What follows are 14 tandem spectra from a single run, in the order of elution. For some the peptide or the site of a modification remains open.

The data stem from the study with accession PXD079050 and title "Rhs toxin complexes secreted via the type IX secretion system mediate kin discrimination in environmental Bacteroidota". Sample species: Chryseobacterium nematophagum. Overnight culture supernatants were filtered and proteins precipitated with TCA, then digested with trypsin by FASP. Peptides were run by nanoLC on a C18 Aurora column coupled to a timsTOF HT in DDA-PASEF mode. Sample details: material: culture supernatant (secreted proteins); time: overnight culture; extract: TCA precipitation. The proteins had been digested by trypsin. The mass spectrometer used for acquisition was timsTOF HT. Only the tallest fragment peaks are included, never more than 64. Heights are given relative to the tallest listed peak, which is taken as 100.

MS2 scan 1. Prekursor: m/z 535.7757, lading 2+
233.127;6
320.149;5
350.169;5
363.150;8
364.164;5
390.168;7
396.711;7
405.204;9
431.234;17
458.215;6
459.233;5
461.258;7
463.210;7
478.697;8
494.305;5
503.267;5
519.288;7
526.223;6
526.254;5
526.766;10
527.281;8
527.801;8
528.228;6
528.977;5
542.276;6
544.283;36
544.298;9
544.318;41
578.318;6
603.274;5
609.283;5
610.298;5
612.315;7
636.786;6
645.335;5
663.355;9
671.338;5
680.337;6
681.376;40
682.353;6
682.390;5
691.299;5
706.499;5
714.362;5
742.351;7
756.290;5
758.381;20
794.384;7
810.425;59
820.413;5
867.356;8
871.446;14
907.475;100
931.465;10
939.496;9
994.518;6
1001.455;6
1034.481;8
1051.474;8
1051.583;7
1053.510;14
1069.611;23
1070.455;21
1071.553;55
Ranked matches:
#1 YPEHLQQR (confidence 99%)
Explained intensity: 37% | Bond coverage: 5 of 7 | Species: Chryseobacterium nematophagum | Observed mass: 1069.537 Da
Identified fragments: 431.234 (y3 +QQR) | 544.318 (y4 +L) | 681.376 (y5 +H) | 810.425 (y6 +E) | 907.475 (y7 +P) | 390.168 (b3 +YPE) | 396.711 (y6-H2O²⁺) | 233.127 (a2) | 526.766 (precursor-H2O²⁺)

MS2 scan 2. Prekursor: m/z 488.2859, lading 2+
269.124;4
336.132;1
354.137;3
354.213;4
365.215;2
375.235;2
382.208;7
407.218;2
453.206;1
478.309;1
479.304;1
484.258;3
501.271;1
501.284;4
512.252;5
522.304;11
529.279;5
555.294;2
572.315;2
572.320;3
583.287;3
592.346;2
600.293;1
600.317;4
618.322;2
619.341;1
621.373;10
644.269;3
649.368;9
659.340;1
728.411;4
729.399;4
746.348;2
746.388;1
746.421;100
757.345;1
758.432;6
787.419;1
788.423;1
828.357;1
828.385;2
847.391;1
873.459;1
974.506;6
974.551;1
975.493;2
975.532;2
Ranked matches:
#1 TKPGNLFAK (confidence 99%)
Explained intensity: 61% | Bond coverage: 6 of 8 | Species: Chryseobacterium nematophagum | Observed mass: 974.557 Da
Identified fragments: 365.215 (y3 +FAK) | 478.309 (y4 +L) | 592.346 (y5 +N) | 649.368 (y6 +G) | 746.421 (y7 +P) | 758.432 (b7) | 729.399 (y7-NH3) | 269.124 (PGN internal) | 382.208 (PGNL internal) | 529.279 (PGNLF internal) | 600.317 (PGNLFA internal)
Likely interfering peptide: TDHVFISR/2 at m/z 487.76, with 375.235 (y3) | 522.304 (y4) | 621.373 (y5) | 873.459 (y7)

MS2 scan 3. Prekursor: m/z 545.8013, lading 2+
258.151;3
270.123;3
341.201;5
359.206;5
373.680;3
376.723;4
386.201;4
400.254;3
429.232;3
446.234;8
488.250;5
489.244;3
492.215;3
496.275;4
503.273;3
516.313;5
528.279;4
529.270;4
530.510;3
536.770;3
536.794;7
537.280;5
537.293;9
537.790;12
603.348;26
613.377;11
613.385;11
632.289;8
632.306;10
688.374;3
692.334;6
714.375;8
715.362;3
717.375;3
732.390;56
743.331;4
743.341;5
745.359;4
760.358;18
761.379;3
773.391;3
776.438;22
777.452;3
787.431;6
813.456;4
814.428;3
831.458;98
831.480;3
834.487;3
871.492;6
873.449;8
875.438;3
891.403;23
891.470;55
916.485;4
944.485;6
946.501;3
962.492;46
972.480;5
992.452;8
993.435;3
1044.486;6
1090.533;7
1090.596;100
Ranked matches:
#1 KMVESLVER (confidence 99%)
Explained intensity: 56% | Bond coverage: 8 of 8 | Observed mass: 1089.588 Da
Identified fragments: 516.313 (y4) | 603.348 (y5 +S) | 732.390 (y6 +E) | 831.458 (y7 +V) | 962.492 (y8 +M) | 359.206 (b3 +KMV) | 488.250 (b4 +E) | 688.374 (b6 +SL) | 787.431 (b7 +V) | 916.485 (b8 +E) | 386.201 (y3-NH3) | 714.375 (y6-H2O) | 715.362 (y6-NH3) | 813.456 (y7-H2O) | 814.428 (y7-NH3) | 944.485 (y8-H2O) | 341.201 (b3-H2O) | 536.794 (precursor-H2O²⁺) | 537.280 (precursor-NH3²⁺) | 1090.596 (precursor) | 429.232 (VESL internal)

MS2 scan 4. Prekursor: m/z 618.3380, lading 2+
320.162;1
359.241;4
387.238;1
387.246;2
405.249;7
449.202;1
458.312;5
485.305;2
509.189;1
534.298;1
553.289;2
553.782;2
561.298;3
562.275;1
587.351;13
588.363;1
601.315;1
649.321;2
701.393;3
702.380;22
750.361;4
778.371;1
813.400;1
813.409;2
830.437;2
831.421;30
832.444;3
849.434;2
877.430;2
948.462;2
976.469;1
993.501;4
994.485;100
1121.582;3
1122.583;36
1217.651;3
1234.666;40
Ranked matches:
#1 EAFTSILDAIR (confidence 90%)
Explained intensity: 8% | Bond coverage: 4 of 10 | Species: Chryseobacterium nematophagum | Observed mass: 1234.661 Da
Identified fragments: 359.241 (y3 +AIR) | 587.351 (y5 +LD) | 449.202 (b4) | 649.321 (b6 +SI) | 877.430 (b8 +LD) | 948.462 (b9 +A) | 320.162 (a3) | 849.434 (a8)

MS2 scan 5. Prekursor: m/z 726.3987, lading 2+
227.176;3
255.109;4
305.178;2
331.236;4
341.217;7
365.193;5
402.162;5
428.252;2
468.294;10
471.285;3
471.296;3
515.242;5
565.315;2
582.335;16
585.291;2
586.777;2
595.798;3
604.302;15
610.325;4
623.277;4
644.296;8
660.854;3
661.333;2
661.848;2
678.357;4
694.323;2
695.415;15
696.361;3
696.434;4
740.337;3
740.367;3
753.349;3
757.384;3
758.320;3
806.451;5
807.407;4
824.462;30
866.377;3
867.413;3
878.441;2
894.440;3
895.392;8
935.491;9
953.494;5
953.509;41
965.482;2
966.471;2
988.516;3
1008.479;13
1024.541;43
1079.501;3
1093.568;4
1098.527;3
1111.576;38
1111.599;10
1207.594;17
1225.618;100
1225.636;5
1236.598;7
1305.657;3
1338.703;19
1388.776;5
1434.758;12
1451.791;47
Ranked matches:
#1 LINSAEEINHLAK (confidence 99%)
Explained intensity: 74% | Bond coverage: 10 of 12 | Species: Chryseobacterium nematophagum | Observed mass: 1450.783 Da
Identified fragments: 331.236 (y3 +LAK) | 468.294 (y4 +H) | 582.335 (y5 +N) | 695.415 (y6 +I) | 824.462 (y7 +E) | 953.509 (y8 +E) | 1024.541 (y9 +A) | 1111.576 (y10 +S) | 1225.618 (y11 +N) | 1338.703 (y12 +I) | 227.176 (b2 +LI) | 341.217 (b3 +N) | 428.252 (b4 +S) | 757.384 (b7 +AEE) | 565.315 (y5-NH3) | 806.451 (y7-H2O) | 935.491 (y8-H2O) | 1093.568 (y10-H2O) | 1207.594 (y11-H2O) | 604.302 (y11-H2O²⁺) | 660.854 (y12-H2O²⁺) | 661.333 (y12-NH3²⁺) | 610.325 (b6-H2O) | 740.337 (b7-NH3) | 1451.791 (precursor) | 365.193 (INH internal) | 402.162 (NSAE internal)

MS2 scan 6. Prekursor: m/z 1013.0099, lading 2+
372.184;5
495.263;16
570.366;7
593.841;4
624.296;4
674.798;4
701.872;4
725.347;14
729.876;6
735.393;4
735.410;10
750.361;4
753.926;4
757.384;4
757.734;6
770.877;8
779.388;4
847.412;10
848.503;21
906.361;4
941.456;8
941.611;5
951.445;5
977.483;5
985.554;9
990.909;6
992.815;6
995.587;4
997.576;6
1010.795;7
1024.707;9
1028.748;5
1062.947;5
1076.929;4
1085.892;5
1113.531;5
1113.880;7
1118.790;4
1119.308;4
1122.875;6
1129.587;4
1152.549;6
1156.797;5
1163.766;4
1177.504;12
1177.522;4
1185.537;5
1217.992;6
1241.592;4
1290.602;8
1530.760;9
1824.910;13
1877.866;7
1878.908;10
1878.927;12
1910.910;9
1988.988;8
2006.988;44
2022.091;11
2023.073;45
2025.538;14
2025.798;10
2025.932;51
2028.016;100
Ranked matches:
#1 LSGNILHLHAEDTEYANK (confidence 99%)
Explained intensity: 22% | Bond coverage: 11 of 17 | Species: Chryseobacterium nematophagum | Observed mass: 2024.005 Da
Identified fragments: 495.263 (y4) | 624.296 (y5 +E) | 725.347 (y6 +T) | 1177.504 (y10) | 1290.602 (y11 +L) | 770.877 (y13²⁺ +LH) | 1824.910 (y16 +GNI) | 372.184 (b4) | 735.410 (b7 +ILH) | 848.503 (b8 +L) | 985.554 (b9 +H) | 1530.760 (b14) | 847.412 (b15²⁺ +Y) | 1878.908 (b17 +AN)

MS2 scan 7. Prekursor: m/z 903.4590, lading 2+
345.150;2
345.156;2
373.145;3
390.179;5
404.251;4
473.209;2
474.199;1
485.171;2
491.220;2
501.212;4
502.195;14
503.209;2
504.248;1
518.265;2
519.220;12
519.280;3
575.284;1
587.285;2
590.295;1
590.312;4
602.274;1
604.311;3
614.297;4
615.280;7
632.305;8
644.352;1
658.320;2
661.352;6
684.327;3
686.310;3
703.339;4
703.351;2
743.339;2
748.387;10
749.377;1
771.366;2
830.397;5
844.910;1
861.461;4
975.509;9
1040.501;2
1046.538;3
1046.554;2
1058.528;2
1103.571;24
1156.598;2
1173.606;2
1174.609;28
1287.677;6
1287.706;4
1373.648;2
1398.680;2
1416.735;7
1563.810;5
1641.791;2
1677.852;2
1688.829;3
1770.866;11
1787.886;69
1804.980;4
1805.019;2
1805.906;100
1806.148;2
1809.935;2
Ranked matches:
#1 QNFEIAGANLSAADKEK (confidence 99%)
Explained intensity: 69% | Bond coverage: 15 of 16 | Species: Chryseobacterium nematophagum | Observed mass: 1804.903 Da
Identified fragments: 404.251 (y3 +KEK) | 519.280 (y4 +D) | 590.312 (y5 +A) | 661.352 (y6 +A) | 748.387 (y7 +S) | 861.461 (y8 +L) | 975.509 (y9 +N) | 1046.554 (y10 +A) | 1103.571 (y11 +G) | 1174.609 (y12 +A) | 1287.677 (y13 +I) | 644.352 (y13²⁺) | 1416.735 (y14 +E) | 1563.810 (y15 +F) | 1677.852 (y16 +N) | 390.179 (b3 +QNF) | 519.220 (b4 +E) | 632.305 (b5 +I) | 703.339 (b6 +A) | 1058.528 (b10) | 830.397 (b16²⁺) | 1156.598 (y12-H2O) | 373.145 (b3-NH3) | 501.212 (b4-H2O) | 502.195 (b4-NH3) | 614.297 (b5-H2O) | 615.280 (b5-NH3) | 686.310 (b6-NH3) | 743.339 (b7-NH3) | 1040.501 (b10-H2O) | 1641.791 (b16-H2O) | 604.311 (a5) | 1805.906 (precursor) | 504.248 (NFEI internal)

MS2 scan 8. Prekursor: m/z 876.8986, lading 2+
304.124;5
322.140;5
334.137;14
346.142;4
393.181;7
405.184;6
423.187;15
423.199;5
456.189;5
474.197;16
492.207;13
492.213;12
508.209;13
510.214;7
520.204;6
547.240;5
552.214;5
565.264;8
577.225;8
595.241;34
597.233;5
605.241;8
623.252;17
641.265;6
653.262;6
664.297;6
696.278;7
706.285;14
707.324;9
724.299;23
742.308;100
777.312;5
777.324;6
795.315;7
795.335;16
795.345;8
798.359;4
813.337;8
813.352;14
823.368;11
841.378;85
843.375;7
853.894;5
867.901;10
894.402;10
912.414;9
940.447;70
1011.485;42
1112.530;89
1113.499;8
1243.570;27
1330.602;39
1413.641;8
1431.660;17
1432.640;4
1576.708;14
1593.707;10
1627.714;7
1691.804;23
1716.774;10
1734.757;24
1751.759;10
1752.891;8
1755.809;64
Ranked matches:
#1 ASYTSMTAVVFSDDMK (confidence 99%)
Explained intensity: 67% | Bond coverage: 11 of 15 | Observed mass: 1751.783 Da
Identified fragments: 393.181 (y3 +DMK) | 508.209 (y4 +D) | 595.241 (y5 +S) | 841.378 (y7 +VF) | 940.447 (y8 +V) | 1112.530 (y10 +TA) | 1243.570 (y11 +M) | 1330.602 (y12 +S) | 1431.660 (y13 +T) | 322.140 (b3 +ASY) | 423.187 (b4 +T) | 510.214 (b5 +S) | 641.265 (b6 +M) | 742.308 (b7 +T) | 813.352 (b8 +A) | 912.414 (b9 +V) | 1011.485 (b10 +V) | 577.225 (y5-H2O) | 823.368 (y7-H2O) | 1413.641 (y13-H2O) | 707.324 (y13-H2O²⁺) | 1576.708 (y14-H2O) | 405.184 (b4-H2O) | 492.207 (b5-H2O) | 623.252 (b6-H2O) | 724.299 (b7-H2O) | 795.335 (b8-H2O) | 894.402 (b9-H2O) | 867.901 (precursor-H2O²⁺)

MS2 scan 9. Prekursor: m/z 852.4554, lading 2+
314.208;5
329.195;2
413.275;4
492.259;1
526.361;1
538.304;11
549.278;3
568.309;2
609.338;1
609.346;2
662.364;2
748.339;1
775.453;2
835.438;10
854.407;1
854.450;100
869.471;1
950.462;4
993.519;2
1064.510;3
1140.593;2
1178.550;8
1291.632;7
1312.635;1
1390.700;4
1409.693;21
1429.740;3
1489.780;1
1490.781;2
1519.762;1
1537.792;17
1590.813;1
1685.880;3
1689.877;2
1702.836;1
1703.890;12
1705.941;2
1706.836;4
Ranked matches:
#1 TIVVINNDPEAPFFK (confidence 99%)
Explained intensity: 24% | Bond coverage: 9 of 14 | Observed mass: 1702.896 Da
Identified fragments: 538.304 (y4) | 609.338 (y5 +A) | 835.438 (y7 +PE) | 950.462 (y8 +D) | 1064.510 (y9 +N) | 1178.550 (y10 +N) | 1291.632 (y11 +I) | 1390.700 (y12 +V) | 1489.780 (y13 +V) | 314.208 (b3 +TIV) | 413.275 (b4 +V) | 526.361 (b5 +I) | 869.471 (b8 +NND)

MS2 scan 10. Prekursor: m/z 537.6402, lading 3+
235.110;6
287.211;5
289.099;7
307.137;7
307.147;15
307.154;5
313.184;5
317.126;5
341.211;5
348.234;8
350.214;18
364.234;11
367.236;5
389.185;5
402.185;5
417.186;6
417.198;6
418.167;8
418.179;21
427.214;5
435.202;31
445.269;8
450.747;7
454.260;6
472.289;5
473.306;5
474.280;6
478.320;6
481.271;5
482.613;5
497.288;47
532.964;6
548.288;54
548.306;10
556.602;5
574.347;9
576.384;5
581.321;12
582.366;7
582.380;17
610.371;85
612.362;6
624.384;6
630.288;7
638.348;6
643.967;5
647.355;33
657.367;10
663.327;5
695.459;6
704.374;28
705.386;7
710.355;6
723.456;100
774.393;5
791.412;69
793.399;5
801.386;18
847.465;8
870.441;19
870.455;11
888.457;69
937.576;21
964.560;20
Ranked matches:
#1 FVLHLLPSGVLQC[Carbamidomethyl]K (confidence 99%)
Explained intensity: 66% | Bond coverage: 9 of 13 | Species: Chryseobacterium nematophagum | Observed mass: 1609.899 Da
Identified fragments: 307.147 (y2 +C[Carbamidomethyl]K) | 435.202 (y3 +Q) | 548.288 (y4 +L) | 647.355 (y5 +V) | 704.374 (y6 +G) | 791.412 (y7 +S) | 888.457 (y8 +P) | 497.288 (b4) | 610.371 (b5 +L) | 723.456 (b6 +L) | 964.560 (b9 +PSG) | 418.179 (y3-NH3) | 774.393 (y7-NH3) | 870.455 (y8-H2O) | 445.269 (b8-H2O²⁺) | 582.380 (a5) | 695.459 (a6) | 289.099 (QC[Carbamidomethyl] internal) | 364.234 (LHL internal)

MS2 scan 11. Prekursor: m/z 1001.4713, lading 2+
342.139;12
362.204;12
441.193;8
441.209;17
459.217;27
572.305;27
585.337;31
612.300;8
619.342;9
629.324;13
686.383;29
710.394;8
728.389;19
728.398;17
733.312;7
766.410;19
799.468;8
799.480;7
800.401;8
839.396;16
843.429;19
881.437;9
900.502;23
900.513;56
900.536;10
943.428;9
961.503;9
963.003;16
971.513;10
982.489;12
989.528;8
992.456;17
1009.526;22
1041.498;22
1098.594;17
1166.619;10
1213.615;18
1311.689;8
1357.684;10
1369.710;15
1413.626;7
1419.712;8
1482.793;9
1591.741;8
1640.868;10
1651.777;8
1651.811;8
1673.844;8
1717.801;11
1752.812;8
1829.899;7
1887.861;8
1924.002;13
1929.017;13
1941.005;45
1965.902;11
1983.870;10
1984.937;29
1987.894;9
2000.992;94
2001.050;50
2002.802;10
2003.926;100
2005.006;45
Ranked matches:
#1 NPFTGTDTWTDFSGIASGK (confidence 90%)
Explained intensity: 7% | Bond coverage: 6 of 18 | Species: Chryseobacterium nematophagum | Observed mass: 2000.928 Da
Identified fragments: 362.204 (y4) | 619.342 (y7 +SGI) | 766.410 (y8 +F) | 881.437 (y9 +D) | 982.489 (y10 +T) | 733.312 (b7) | 992.456 (precursor-H2O²⁺)

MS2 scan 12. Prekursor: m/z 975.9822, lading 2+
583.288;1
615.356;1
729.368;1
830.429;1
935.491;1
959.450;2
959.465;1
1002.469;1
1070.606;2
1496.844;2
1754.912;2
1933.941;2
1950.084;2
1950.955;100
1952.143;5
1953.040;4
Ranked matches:
#1 RTDLMNVEPMEFIMPK (confidence 60%)
Observed mass: 1949.950 Da
Identified fragments: 830.429 (b7) | 959.465 (b8 +E) | 1950.955 (precursor)

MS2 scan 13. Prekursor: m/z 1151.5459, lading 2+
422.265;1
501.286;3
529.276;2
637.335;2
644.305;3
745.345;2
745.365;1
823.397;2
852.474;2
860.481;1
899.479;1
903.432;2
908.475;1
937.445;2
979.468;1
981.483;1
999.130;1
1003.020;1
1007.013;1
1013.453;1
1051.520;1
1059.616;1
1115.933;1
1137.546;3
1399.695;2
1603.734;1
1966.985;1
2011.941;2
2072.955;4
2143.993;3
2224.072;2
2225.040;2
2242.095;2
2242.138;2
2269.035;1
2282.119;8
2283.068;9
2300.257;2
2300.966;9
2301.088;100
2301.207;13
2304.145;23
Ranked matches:
#1 GTAWLDTGTFDSLNDASEFVR (confidence 90%)
Explained intensity: 11% | Bond coverage: 10 of 20 | Species: Chryseobacterium nematophagum | Observed mass: 2301.077 Da
Identified fragments: 637.335 (y5) | 823.397 (y7 +DA) | 937.445 (y8 +N) | 1137.546 (y10 +SL) | 2072.955 (y18) | 2143.993 (y19 +A) | 529.276 (b5) | 644.305 (b6 +D) | 745.345 (b7 +T) | 903.432 (b9 +GT)

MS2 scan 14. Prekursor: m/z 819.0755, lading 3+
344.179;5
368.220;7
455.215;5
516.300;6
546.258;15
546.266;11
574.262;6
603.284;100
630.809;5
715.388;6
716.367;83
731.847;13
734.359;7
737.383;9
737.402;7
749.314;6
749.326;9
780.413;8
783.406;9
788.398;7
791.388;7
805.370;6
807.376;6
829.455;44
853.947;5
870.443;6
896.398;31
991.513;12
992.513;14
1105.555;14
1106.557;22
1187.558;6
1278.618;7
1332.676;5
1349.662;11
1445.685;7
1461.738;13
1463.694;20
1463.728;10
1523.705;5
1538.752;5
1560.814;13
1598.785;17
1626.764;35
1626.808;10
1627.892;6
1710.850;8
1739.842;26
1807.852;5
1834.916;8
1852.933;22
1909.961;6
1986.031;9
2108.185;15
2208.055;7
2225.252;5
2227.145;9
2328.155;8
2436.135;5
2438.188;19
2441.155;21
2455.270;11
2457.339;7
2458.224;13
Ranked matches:
#1 MKDPNYFPATIANYILGGGGEAR (confidence 90%)
Explained intensity: 56% | Bond coverage: 9 of 22 | Observed mass: 2454.205 Da
Identified fragments: 546.266 (y6) | 603.284 (y7 +G) | 716.367 (y8 +L) | 829.455 (y9 +I) | 992.513 (y10 +Y) | 1106.557 (y11 +N) | 780.413 (y16²⁺) | 853.947 (y17²⁺ +F) | 749.326 (b6) | 896.398 (b7 +F) | 1278.618 (b11) | 1349.662 (b12 +A) | 1463.694 (b13 +N) | 1626.764 (b14 +Y) | 1739.842 (b15 +I) | 1852.933 (b16 +L) | 1909.961 (b17 +G) | 574.262 (b10-H2O²⁺) | 630.809 (b11-H2O²⁺) | 1445.685 (b13-H2O) | 805.370 (b14-NH3²⁺) | 1834.916 (b16-H2O)